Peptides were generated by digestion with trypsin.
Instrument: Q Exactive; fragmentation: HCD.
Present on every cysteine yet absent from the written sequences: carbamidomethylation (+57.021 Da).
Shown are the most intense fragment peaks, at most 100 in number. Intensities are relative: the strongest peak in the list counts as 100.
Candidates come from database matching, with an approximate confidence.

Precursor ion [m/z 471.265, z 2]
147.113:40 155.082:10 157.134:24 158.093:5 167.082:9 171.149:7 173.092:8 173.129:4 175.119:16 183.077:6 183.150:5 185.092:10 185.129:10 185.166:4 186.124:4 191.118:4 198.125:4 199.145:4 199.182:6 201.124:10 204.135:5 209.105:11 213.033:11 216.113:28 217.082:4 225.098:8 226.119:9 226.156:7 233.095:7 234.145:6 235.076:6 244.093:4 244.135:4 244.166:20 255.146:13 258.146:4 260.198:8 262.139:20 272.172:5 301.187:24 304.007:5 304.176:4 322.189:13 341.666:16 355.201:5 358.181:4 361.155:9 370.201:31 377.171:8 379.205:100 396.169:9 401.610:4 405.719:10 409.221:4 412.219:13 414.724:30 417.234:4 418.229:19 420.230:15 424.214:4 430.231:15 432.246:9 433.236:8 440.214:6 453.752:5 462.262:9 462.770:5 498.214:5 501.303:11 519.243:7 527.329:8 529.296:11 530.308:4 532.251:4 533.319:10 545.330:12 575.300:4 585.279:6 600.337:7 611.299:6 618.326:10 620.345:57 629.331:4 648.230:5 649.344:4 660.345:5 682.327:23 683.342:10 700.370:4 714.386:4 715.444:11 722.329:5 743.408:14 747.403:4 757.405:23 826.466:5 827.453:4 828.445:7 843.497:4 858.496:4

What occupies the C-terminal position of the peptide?
The residue is lysine (K).

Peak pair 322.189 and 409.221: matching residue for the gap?
The residue matching the gap of 87.032 is serine (S), residue mass 87.032.

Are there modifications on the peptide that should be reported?
No modification to report.

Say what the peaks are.
y1 +K	147.113
y2 +L	260.198
y3 +C	420.230
y4 +I	533.319
y5 +S	620.345
y6 +H	757.405
y6^2	379.205
y7 +A	828.445
y7^2	414.724
b2 +LA	185.129
b3 +H	322.189
b4 +S	409.221
b6 +IC	682.327
b6^2	341.666
y6-H2O^2	370.201
y7-H2O^2	405.719
b3-H2O	304.176
a2	157.134
prec-H2O^2	462.262
int SI-CO	173.129
int SI	201.124
int AH	209.105
int HS	225.098
int SIC	361.155
int HSIC	498.214

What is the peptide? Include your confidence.
LAHSICLK
Probability: 0.99

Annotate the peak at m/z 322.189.
m/z 322.189 is b3: the first 3 residues (LAH), charge 1+.

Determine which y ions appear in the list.
y1, y2, y3, y4, y5, y6 and y7.

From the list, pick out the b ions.
b2, b3, b4 and b6.